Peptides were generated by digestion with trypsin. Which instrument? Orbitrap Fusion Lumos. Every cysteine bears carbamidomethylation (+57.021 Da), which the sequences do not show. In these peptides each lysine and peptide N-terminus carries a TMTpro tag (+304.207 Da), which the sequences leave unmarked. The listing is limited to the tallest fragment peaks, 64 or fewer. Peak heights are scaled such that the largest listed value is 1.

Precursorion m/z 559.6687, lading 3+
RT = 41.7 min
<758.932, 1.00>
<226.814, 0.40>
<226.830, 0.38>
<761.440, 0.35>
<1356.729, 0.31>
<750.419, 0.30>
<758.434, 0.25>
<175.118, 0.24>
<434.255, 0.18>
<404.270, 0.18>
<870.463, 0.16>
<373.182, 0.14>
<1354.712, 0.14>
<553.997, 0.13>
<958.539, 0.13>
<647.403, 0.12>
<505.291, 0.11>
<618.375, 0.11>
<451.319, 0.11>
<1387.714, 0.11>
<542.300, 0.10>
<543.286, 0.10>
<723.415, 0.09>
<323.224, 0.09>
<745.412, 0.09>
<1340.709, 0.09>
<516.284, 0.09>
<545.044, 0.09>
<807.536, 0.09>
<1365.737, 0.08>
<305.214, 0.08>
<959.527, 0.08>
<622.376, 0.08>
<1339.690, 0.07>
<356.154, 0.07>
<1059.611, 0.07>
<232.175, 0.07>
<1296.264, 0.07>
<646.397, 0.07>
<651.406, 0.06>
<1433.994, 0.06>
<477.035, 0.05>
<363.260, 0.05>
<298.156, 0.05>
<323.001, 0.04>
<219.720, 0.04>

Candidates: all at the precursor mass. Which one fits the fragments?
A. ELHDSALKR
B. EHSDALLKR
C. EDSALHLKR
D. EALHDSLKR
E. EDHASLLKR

It's D: EALHDSLKR. A count of matched b and y ions gives 3 for A, 3 for B, 3 for C, 9 for D and 3 for E.

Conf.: 0.98
Annotated peaks: y1 (175.118), whole tag (305.214), y4^2+ (404.270), b1 (434.255), b2 (505.291), precursor-17^3+ (553.997), b3 (618.375), y8^2+ (622.376), y4 (807.536), b5 (870.463), y6 (1059.611)